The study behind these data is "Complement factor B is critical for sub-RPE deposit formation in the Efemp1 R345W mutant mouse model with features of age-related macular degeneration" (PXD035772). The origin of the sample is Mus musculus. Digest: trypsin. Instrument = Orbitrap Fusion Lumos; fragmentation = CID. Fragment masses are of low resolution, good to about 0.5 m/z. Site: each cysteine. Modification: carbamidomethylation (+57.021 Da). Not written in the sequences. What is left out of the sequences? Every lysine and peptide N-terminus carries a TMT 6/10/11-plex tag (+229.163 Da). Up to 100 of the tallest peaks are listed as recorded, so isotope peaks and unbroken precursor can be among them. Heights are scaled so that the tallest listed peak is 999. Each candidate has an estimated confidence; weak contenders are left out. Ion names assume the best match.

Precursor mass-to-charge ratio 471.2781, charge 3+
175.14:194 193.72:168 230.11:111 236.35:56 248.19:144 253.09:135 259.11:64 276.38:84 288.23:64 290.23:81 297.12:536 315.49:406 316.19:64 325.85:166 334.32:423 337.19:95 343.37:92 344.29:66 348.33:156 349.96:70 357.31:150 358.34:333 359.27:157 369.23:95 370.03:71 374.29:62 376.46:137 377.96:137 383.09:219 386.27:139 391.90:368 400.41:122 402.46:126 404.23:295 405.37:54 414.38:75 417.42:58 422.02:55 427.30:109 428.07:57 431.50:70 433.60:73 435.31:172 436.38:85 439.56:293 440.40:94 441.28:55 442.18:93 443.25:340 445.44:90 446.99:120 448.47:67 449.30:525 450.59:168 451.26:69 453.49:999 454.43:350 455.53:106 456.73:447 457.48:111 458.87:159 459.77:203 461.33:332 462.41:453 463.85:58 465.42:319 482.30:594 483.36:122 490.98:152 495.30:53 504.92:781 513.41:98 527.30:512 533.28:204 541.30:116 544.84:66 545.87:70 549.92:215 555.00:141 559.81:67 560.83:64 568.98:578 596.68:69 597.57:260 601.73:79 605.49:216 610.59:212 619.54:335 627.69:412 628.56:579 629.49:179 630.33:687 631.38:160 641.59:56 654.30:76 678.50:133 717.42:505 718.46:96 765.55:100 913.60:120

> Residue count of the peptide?
Peptide length = 10 residues.

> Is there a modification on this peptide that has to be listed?
No modification to report.

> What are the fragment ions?
y1 175.14 | y3 404.23 | y4 533.28 | y5 630.33 | y5^2 315.49 | y6 717.42 | y8 913.60 | y8^2 457.48 | b4^2 348.33 | b5^2 391.90 | b7^2 504.92 | b8^2 568.98 | b9^2 619.54 | y2-17 259.11 | b4-17 678.50 | a1 358.34 | b1 or y3-18 386.27 | p-18^3 465.42 | y3 iso1 405.37 | y5 iso1 631.38 | y6 iso1 718.46

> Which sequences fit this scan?
RIPVSPEQTR
Match probability: 99%

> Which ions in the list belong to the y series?
y1, y3, y4, y5, y6 and y8.

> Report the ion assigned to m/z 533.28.
m/z 533.28 = y4; the last 4 residues (EQTR), charge 1+.

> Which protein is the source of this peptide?
Actin-related protein 8 (Actr8, Q8R2S9), residues 128 to 137.